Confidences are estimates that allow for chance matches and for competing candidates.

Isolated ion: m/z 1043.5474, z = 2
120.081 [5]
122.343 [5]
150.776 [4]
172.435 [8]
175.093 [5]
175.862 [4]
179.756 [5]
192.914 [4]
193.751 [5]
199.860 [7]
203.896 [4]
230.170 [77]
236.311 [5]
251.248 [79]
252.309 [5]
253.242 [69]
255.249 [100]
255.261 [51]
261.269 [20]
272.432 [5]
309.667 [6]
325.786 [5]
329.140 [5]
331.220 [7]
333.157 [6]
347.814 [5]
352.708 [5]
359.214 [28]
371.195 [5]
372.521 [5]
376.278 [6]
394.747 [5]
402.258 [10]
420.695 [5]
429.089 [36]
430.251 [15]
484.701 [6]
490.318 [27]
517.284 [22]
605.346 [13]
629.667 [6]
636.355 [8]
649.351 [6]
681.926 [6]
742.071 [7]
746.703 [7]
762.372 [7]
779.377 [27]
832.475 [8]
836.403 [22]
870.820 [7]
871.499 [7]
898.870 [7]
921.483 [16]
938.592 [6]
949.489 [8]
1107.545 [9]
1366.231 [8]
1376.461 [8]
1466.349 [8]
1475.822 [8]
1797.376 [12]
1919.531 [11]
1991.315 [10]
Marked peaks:
230.170 → whole tag
359.214 → b1
490.318 → y2
779.377 → b5
836.403 → b6
517.284 → b3
430.251 → b2
605.346 → y3
402.258 → a2
1107.545 → b9
949.489 → b7
832.475 → y5
331.220 → a1
376.278 → y1
333.157 → GFQ internal
120.081 → immonium F
Leading candidate: [TMT6plex]-EASFDGITGFQVDNK[TMT6plex] (confidence 99%)
Modifications: a TMT 6/10/11-plex tag on the N-terminus and a TMT 6/10/11-plex tag on K15; Elemental formula: C87[13C]8H146N20[15N]2O30; Theoretical neutral mass: 2085.0784 Da; Precursor mass error: +0.9 ppm; Intensity explained: 32%; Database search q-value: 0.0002; Taxon: Cyprinodon variegatus; Measured neutral mass: 2085.080 Da; Order not shown by the fragments: F4-D5, T8-G9, Q11-V12

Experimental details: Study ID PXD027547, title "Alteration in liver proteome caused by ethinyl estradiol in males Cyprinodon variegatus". The sample is from Cyprinodon variegatus. Conditions of this sample: run type: fraction series; material: liver; sex: male; TMT mix: 5 ethinyl estradiol 100 ng/L pools and 5 solvent control (DMSO) pools; time: 7 days exposure. Cleaved with trypsin. MS used: LTQ Orbitrap Elite.